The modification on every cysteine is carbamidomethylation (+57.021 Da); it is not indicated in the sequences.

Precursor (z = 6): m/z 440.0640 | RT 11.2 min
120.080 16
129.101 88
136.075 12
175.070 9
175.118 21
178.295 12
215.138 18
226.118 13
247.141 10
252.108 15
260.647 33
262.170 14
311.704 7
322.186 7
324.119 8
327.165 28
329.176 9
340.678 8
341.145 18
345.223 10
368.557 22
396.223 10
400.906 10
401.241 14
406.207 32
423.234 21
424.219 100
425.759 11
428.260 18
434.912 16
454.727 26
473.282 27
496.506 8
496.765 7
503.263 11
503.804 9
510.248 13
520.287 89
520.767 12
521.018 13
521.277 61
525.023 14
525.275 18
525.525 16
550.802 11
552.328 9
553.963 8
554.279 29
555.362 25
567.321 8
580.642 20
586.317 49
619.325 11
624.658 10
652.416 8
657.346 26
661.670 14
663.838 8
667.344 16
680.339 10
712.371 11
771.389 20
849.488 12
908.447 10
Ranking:
* ESKPPPQDPLRSPVAQHNHPTFR	high
Chemical formula: C116H179N37O34 | Calculated monoisotopic mass: 2634.3415 Da | Mass error: -0.4 ppm | Intensity explained: 50% | From protein: Tudor domain-containing protein 1 (Tdrd1, Q99MV1) | Location: 24-46 | Protein's organism: Mus musculus | Order not shown by the fragments: E1-P6, L10-V14, A15-Q16
Matched peaks: {"b4-H2O+": 424.22, "y4+": 520.29, "y15+++": 586.32, "y4++": 260.65, "y3-NH3+": 406.21, "y9++": 554.28, "b3-H2O+": 327.17, "y5+": 657.35, "y7++": 454.73, "y1+": 175.12, "y3+": 423.23, "y6+": 771.39, "internal-PQD": 341.15, "Imm-F": 120.08, "y17+++": 667.34, "internal-HN": 252.11, "internal-PQ": 226.12, "y8-NH3++": 510.25, "y4-NH3+": 503.26, "y16+++": 624.66, "y7+": 908.45, "internal-PVAQ": 396.22, "y5++": 329.18, "y14+++": 553.96, "y2+": 322.19}

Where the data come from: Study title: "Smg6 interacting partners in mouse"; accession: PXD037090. Organism of origin: Mus musculus. Adult mouse testis lysate in nondenaturing buffer; IP with anti-SMG6, anti-SMG7 or rabbit IgG on Dynabeads Protein G; washed; nanoLC (C18, 30 min gradient) Orbitrap MS with HCD data-dependent acquisition. Experimental condition: material: chromatoid body from testis; genotype: control (Smg6 floxed, Ngn3-Cre negative); extract: DDX4 immunoprecipitation (chromatoid body isolation). Proteins were proteolysed with trypsin. Instrument used: LTQ Orbitrap Elite. Fragmentation used: HCD.